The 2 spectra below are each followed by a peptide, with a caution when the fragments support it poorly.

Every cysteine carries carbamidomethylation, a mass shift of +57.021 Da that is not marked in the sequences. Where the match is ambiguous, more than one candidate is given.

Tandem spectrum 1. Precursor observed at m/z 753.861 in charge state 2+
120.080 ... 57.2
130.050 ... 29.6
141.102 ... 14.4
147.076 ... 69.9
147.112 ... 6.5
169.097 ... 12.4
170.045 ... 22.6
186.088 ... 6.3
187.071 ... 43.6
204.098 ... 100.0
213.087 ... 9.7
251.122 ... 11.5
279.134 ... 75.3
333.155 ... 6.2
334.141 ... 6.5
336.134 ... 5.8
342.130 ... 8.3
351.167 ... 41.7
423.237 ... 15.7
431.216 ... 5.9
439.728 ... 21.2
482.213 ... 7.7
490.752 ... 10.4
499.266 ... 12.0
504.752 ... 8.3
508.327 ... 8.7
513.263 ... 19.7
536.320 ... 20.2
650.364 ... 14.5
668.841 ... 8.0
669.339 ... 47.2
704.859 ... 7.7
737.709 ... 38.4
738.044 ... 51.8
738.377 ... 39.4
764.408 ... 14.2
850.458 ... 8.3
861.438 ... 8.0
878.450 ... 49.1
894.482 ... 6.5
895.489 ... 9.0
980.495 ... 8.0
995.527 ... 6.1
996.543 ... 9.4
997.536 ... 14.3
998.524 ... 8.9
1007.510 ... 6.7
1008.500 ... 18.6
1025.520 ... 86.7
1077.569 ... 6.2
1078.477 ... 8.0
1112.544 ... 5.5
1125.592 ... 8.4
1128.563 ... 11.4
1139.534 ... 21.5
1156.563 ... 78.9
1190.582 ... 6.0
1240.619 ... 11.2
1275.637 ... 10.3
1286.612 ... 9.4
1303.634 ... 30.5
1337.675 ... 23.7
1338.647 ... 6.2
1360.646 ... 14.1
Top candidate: AITHLNNNFMFGQ
P(correct): 0.99
Calculated monoisotopic mass: 1505.7085 Da; Bonds covered: 9 of 12; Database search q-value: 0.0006; Measured neutral mass: 1505.707 Da; Residues whose order the peaks leave open: A1-H4
Peak labels:
120.080 ... 57.2 "imm. F"
130.050 ... 29.6 "y1-NH3"
141.102 ... 14.4 "unknown"
147.076 ... 69.9 "y1"
147.112 ... 6.5 "unknown"
169.097 ... 12.4 "unknown"
170.045 ... 22.6 "unknown"
186.088 ... 6.3 "y2-H2O"
187.071 ... 43.6 "y2-NH3"
204.098 ... 100.0 "y2"
213.087 ... 9.7 "unknown"
251.122 ... 11.5 "unknown"
279.134 ... 75.3 "unknown"
333.155 ... 6.2 "y3-H2O"
334.141 ... 6.5 "y3-NH3"
336.134 ... 5.8 "unknown"
342.130 ... 8.3 "unknown"
351.167 ... 41.7 "y3"
423.237 ... 15.7 "b4"
431.216 ... 5.9 "b8-NH3++"
439.728 ... 21.2 "b8++"
482.213 ... 7.7 "y4"
490.752 ... 10.4 "unknown"
499.266 ... 12.0 "unknown"
504.752 ... 8.3 "b9-NH3++"
508.327 ... 8.7 "a5"
513.263 ... 19.7 "b9++"
536.320 ... 20.2 "b5"
650.364 ... 14.5 "b6"
668.841 ... 8.0 "unknown"
669.339 ... 47.2 "unknown"
704.859 ... 7.7 "unknown"
737.709 ... 38.4 "unknown"
738.044 ... 51.8 "unknown"
738.377 ... 39.4 "unknown"
764.408 ... 14.2 "b7"
850.458 ... 8.3 "a8"
861.438 ... 8.0 "unknown"
878.450 ... 49.1 "b8"
894.482 ... 6.5 "unknown"
895.489 ... 9.0 "unknown"
980.495 ... 8.0 "unknown"
995.527 ... 6.1 "unknown"
996.543 ... 9.4 "unknown"
997.536 ... 14.3 "unknown"
998.524 ... 8.9 "unknown"
1007.510 ... 6.7 "b9-H2O"
1008.500 ... 18.6 "b9-NH3"
1025.520 ... 86.7 "b9"
1077.569 ... 6.2 "unknown"
1078.477 ... 8.0 "unknown"
1112.544 ... 5.5 "unknown"
1125.592 ... 8.4 "unknown"
1128.563 ... 11.4 "a10"
1139.534 ... 21.5 "b10-NH3"
1156.563 ... 78.9 "b10"
1190.582 ... 6.0 "unknown"
1240.619 ... 11.2 "unknown"
1275.637 ... 10.3 "a11"
1286.612 ... 9.4 "b11-NH3"
1303.634 ... 30.5 "b11"
1337.675 ... 23.7 "unknown"
1338.647 ... 6.2 "unknown"
1360.646 ... 14.1 "b12"

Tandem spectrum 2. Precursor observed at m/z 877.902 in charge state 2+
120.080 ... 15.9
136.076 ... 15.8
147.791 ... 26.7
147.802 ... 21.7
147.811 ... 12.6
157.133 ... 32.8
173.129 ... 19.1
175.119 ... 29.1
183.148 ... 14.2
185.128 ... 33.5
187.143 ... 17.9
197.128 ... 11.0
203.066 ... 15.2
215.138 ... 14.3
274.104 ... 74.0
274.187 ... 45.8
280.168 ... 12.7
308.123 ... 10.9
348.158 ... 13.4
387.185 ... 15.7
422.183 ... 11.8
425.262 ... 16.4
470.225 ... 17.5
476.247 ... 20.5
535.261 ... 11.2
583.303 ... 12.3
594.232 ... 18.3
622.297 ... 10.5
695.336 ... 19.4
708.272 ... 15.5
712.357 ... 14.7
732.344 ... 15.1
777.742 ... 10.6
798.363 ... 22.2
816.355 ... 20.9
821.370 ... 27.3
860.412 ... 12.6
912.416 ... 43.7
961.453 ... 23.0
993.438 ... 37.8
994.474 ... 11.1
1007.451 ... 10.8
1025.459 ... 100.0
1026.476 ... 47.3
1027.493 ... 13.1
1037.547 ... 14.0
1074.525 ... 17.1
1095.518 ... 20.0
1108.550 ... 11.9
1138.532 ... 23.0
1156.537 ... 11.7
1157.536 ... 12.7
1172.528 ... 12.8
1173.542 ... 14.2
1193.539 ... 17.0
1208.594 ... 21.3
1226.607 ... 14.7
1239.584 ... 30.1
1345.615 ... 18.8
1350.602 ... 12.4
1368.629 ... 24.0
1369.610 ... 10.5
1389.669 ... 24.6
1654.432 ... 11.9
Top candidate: SDALETLGFLNH[Oxidation]YQM
P(correct): 0.50
Alternatives: SDALETLGFLNHYQM[Oxidation], probability 0.45
Positional isomers that this scan does not fully resolve.
Measured neutral mass: 1753.789 Da
Peak labels under the best match:
120.080 ... 15.9 "imm. F"
136.076 ... 15.8 "imm. Y"
147.791 ... 26.7 "unknown"
147.802 ... 21.7 "unknown"
147.811 ... 12.6 "unknown"
157.133 ... 32.8 "unknown"
173.129 ... 19.1 "unknown"
175.119 ... 29.1 "unknown"
183.148 ... 14.2 "unknown"
185.128 ... 33.5 "unknown"
187.143 ... 17.9 "unknown"
197.128 ... 11.0 "unknown"
203.066 ... 15.2 "b2"
215.138 ... 14.3 "unknown"
274.104 ... 74.0 "b3"
274.187 ... 45.8 "unknown"
280.168 ... 12.7 "unknown"
308.123 ... 10.9 "unknown"
348.158 ... 13.4 "unknown"
387.185 ... 15.7 "b4"
422.183 ... 11.8 "unknown"
425.262 ... 16.4 "unknown"
470.225 ... 17.5 "unknown"
476.247 ... 20.5 "unknown"
535.261 ... 11.2 "unknown"
583.303 ... 12.3 "unknown"
594.232 ... 18.3 "y4"
622.297 ... 10.5 "unknown"
695.336 ... 19.4 "unknown"
708.272 ... 15.5 "y5"
712.357 ... 14.7 "b7-H2O"
732.344 ... 15.1 "y12-H2O++"
777.742 ... 10.6 "unknown"
798.363 ... 22.2 "unknown"
816.355 ... 20.9 "unknown"
821.370 ... 27.3 "y6"
860.412 ... 12.6 "unknown"
912.416 ... 43.7 "unknown"
961.453 ... 23.0 "unknown"
993.438 ... 37.8 "unknown"
994.474 ... 11.1 "unknown"
1007.451 ... 10.8 "unknown"
1025.459 ... 100.0 "y8"
1026.476 ... 47.3 "unknown"
1027.493 ... 13.1 "unknown"
1037.547 ... 14.0 "unknown"
1074.525 ... 17.1 "unknown"
1095.518 ... 20.0 "unknown"
1108.550 ... 11.9 "unknown"
1138.532 ... 23.0 "y9"
1156.537 ... 11.7 "unknown"
1157.536 ... 12.7 "unknown"
1172.528 ... 12.8 "unknown"
1173.542 ... 14.2 "unknown"
1193.539 ... 17.0 "unknown"
1208.594 ... 21.3 "unknown"
1226.607 ... 14.7 "unknown"
1239.584 ... 30.1 "y10"
1345.615 ... 18.8 "unknown"
1350.602 ... 12.4 "y11-H2O"
1368.629 ... 24.0 "y11"
1369.610 ... 10.5 "unknown"
1389.669 ... 24.6 "unknown"
1654.432 ... 11.9 "unknown"

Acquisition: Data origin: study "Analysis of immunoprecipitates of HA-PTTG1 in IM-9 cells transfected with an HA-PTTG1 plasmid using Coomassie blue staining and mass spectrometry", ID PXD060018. Taxon: Homo sapiens. Sample details: strain: IM-9; material: cells; genotype: overexpression of HA-PTTG1; treatment: anti-HA immunoprecipitation (bait HA-PTTG1); extract: anti-HA agarose immunoprecipitate, SDS-PAGE gel bands. The digestion used trypsin. For these measurements the instrument was LTQ Orbitrap and fragmentation was done by HCD.